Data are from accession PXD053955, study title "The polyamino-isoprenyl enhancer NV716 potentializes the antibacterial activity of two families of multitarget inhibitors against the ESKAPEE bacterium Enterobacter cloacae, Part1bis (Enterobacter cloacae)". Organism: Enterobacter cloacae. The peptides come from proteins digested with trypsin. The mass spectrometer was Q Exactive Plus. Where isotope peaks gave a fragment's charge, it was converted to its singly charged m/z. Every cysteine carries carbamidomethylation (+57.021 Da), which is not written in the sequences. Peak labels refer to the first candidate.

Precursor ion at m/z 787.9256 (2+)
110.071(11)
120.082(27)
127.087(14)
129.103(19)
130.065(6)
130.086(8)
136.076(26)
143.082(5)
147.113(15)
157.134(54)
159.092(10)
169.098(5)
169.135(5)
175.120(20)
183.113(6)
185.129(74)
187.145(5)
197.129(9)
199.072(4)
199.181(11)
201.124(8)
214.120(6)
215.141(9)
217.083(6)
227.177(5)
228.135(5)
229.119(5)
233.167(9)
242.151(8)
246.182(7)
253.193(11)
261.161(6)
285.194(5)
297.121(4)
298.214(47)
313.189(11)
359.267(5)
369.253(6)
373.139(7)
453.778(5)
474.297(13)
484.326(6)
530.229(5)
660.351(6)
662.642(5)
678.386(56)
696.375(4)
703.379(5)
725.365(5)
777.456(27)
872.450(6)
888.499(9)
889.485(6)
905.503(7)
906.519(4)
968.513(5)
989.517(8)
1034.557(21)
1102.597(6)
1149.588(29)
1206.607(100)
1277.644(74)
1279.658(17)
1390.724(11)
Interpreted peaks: 147.113 [y1], 246.182 [y2], 359.267 [y3], 474.297 [y4], 678.386 [y6], 777.456 [y7], 1034.557 [y9], 1149.588 [y10], 1206.607 [y11], 1277.644 [y12], 1390.724 [y13], 185.129 [b2], 298.214 [b3], 369.253 [b4], 129.103 [y1-H2O], 130.086 [y1-NH3], 157.134 [a2], 199.181 [internal-LI-CO], 201.124 [internal-DL-CO], 227.177 [internal-LI], 228.135 [internal-QV], 229.119 [internal-DL], 242.151 [internal-IAG], 373.139 [internal-N[+0.9840]EQ], 120.082 [immonium F]
Peptide matches:
  ALIAGN[+0.9840]EQVGFDLVK (99%)
Modifications: deamidation on N6 | Chemical formula: C71H115N17O23 | Calculated mass: 1573.8352 Da | Share of listed intensity explained: 68% | Backbone bonds with an ion: 11 of 14 | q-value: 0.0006